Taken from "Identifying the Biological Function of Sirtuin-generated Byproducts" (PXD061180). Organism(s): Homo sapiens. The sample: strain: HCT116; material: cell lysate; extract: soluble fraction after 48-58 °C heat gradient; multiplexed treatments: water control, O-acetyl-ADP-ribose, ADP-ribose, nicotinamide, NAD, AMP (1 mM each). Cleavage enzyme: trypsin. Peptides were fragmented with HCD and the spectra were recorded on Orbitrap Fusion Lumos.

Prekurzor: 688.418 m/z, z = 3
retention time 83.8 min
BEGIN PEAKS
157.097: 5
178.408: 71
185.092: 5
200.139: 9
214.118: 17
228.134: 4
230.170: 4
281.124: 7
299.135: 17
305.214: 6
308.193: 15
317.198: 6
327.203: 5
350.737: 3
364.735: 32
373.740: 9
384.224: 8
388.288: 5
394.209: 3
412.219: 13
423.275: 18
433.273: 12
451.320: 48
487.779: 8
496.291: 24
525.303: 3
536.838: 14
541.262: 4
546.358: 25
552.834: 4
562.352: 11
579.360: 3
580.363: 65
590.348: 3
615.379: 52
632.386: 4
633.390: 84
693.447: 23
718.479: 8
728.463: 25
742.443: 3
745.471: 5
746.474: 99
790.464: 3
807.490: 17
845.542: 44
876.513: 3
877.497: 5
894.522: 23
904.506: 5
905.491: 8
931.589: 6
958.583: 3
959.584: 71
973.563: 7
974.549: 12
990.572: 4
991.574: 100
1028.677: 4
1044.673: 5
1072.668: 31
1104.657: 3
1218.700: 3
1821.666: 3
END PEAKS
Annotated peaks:
- 157.097: PS-CO internal
- 185.092: PS internal
- 200.139: NL-CO internal
- 214.118: VN internal
- 228.134: NL internal
- 281.124: PSN-H2O internal
- 299.135: PSN internal
- 305.214: cleaved tag
- 327.203: IVN internal
- 412.219: NLPS internal
- 433.273: b2
- 451.320: y1
- 487.779: y6-NH3²⁺
- 496.291: y6²⁺
- 541.262: PSNLE internal
- 546.358: b3
- 552.834: y7²⁺
- 562.352: y2-H2O
- 580.363: y2
- 615.379: b4-H2O
- 633.390: b4
- 693.447: y3
- 718.479: a5
- 728.463: b5-H2O
- 746.474: b5
- 790.464: y4-NH3
- 807.490: y4
- 845.542: b6
- 876.513: y5-H2O
- 877.497: y5-NH3
- 894.522: y5
- 931.589: a7
- 959.584: b7
- 973.563: y6-H2O
- 974.549: y6-NH3
- 991.574: y6
- 1044.673: a8
- 1072.668: b8
- 1104.657: y7
- 1218.700: y8
Candidate sequences:
1. [TMTpro]-GALSIVNLPSNLEK[TMTpro] (confident, 99%)
Mods: a TMTpro tag on the N-terminus and a TMTpro tag on K14; Intensity explained: 80%; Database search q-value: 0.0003; Protein match: ATP-binding cassette sub-family E member 1 (ABCE1, P61221); Protein positions: 68-81; Measured neutral mass: 2062.232 Da; Peptide ends: one end was not made by the enzyme; Residues the ladder does not order: G1-A2